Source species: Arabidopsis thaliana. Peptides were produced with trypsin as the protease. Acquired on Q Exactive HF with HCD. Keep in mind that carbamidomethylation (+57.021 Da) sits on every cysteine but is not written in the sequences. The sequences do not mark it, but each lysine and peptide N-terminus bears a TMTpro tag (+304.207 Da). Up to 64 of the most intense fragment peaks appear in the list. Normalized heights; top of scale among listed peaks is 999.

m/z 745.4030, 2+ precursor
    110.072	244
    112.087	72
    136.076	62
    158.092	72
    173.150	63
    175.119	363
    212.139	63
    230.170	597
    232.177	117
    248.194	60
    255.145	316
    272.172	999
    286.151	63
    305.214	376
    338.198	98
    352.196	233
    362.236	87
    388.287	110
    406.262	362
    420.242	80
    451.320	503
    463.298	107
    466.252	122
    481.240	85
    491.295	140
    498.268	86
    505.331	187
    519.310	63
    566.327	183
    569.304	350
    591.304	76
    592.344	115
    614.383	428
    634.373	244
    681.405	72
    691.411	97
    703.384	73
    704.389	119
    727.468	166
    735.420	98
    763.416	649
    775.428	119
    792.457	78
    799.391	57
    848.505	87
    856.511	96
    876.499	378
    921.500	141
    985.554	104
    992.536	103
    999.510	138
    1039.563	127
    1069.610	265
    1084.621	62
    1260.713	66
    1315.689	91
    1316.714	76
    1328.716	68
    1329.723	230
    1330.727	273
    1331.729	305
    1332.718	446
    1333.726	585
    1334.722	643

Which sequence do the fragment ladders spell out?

The precursor ion (m/z 745.4030, charge 2+) has a neutral mass of 1488.791 Da.

Take water plus a proton (19.018) as the start and read the y series from the C-terminus:
y1 175.119: +156.101 = R
y2 272.172: +97.053 = P
y4 498.268: +226.096 = a gap that could be E + P
y5 569.304: +71.036 = A
y7 799.391: +230.087 = a gap that could be E + T
y9 999.510: +200.119 = a gap that could be L/I + S, or T + V
Going from the last y ion to the whole peptide (MH+): 490.29 = W with the terminal +304.21

Series: b; read from: N-terminus; start: a proton (1.007):
b1 491.295: +490.288 = W with the terminal +304.21
b2 592.344: +101.049 = T
b3 691.411: +99.067 = V
b4 792.457: +101.046 = T
b5 921.500: +129.043 = E
b6 992.536: +71.036 = A
b? 1315.689: +323.153 = a gap that could be H + W
Delta (MH+ - H2O - last b): 156.10 = R

The steps fix WTVTEA[226.096 Da]PR, where a mass stands for residues that they leave open.

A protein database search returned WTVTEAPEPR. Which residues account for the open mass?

- PE: calculated 226.095, observed 226.096
Calculated mass 1488.790 Da; observed 1488.791 Da.

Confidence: 99%
Interpreted peaks:
175.119 y1
272.172 y2
498.268 y4
569.304 y5
799.391 y7
999.510 y9
491.295 b1
592.344 b2
691.411 b3
792.457 b4
921.500 b5
992.536 b6
1315.689 b9
158.092 y1-NH3
255.145 y2-NH3
481.240 y4-NH3
463.298 a1
112.087 immonium R-NH3
305.214 tag ion
Likely also present: DGNIALNAIQR/2 at m/z 744.93, with b3 591.304, b4 704.389, b5 775.428, y10 1069.610